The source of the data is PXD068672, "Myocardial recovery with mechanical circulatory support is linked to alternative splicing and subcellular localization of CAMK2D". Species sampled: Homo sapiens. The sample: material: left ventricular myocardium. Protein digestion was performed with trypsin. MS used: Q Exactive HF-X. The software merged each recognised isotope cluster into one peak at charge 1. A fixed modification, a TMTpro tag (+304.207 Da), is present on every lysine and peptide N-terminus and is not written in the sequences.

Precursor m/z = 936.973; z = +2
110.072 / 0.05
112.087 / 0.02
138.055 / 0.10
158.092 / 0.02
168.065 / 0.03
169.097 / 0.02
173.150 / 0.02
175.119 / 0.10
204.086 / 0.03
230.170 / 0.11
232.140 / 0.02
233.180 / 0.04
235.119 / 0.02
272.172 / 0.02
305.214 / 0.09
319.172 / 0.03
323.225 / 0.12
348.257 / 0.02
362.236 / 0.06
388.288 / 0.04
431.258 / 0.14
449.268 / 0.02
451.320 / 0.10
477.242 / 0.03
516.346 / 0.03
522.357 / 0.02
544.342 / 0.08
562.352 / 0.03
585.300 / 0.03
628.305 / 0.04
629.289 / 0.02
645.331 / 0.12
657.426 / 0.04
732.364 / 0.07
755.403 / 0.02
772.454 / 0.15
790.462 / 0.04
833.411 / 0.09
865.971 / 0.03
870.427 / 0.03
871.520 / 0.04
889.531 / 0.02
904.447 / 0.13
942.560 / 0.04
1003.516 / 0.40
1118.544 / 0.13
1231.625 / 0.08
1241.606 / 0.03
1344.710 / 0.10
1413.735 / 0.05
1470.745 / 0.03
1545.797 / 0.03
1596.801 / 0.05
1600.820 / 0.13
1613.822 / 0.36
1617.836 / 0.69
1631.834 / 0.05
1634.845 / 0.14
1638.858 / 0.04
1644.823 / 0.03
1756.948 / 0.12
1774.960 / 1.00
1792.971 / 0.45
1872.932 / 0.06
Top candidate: GS(+79.97)LLDVATSPAGTSGR [0.99]
PTMs: phosphorylation on S2
Chemical formula: C69[13C]7H131N20[15N]2O30P
Explained intensity: 35%
Bonds covered: 13 of 15
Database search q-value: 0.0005
Peaks accounted for:
110.072 / 0.05 unassigned
112.087 / 0.02 imm. R-NH3
138.055 / 0.10 unassigned
158.092 / 0.02 y1-NH3
168.065 / 0.03 unassigned
169.097 / 0.02 unassigned
173.150 / 0.02 unassigned
175.119 / 0.10 y1
204.086 / 0.03 unassigned
230.170 / 0.11 unassigned
232.140 / 0.02 y2
233.180 / 0.04 unassigned
235.119 / 0.02 unassigned
272.172 / 0.02 unassigned
305.214 / 0.09 cleaved tag
319.172 / 0.03 y3
323.225 / 0.12 unassigned
348.257 / 0.02 unassigned
362.236 / 0.06 b1
388.288 / 0.04 unassigned
431.258 / 0.14 b2-H3PO4
449.268 / 0.02 unassigned
451.320 / 0.10 unassigned
477.242 / 0.03 y5
516.346 / 0.03 unassigned
522.357 / 0.02 unassigned
544.342 / 0.08 b3-H3PO4
562.352 / 0.03 unassigned
585.300 / 0.03 unassigned
628.305 / 0.04 y7-NH3
629.289 / 0.02 unassigned
645.331 / 0.12 y7
657.426 / 0.04 b4-H3PO4
732.364 / 0.07 y8
755.403 / 0.02 b4
772.454 / 0.15 b5-H3PO4
790.462 / 0.04 unassigned
833.411 / 0.09 y9
865.971 / 0.03 unassigned
870.427 / 0.03 b5
871.520 / 0.04 b6-H3PO4
889.531 / 0.02 unassigned
904.447 / 0.13 y10
942.560 / 0.04 b7-H3PO4
1003.516 / 0.40 y11
1118.544 / 0.13 y12
1231.625 / 0.08 y13
1241.606 / 0.03 unassigned
1344.710 / 0.10 y14
1413.735 / 0.05 y15-H3PO4
1470.745 / 0.03 unassigned
1545.797 / 0.03 unassigned
1596.801 / 0.05 unassigned
1600.820 / 0.13 unassigned
1613.822 / 0.36 unassigned
1617.836 / 0.69 unassigned
1631.834 / 0.05 unassigned
1634.845 / 0.14 unassigned
1638.858 / 0.04 unassigned
1644.823 / 0.03 unassigned
1756.948 / 0.12 unassigned
1774.960 / 1.00 unassigned
1792.971 / 0.45 unassigned
1872.932 / 0.06 prec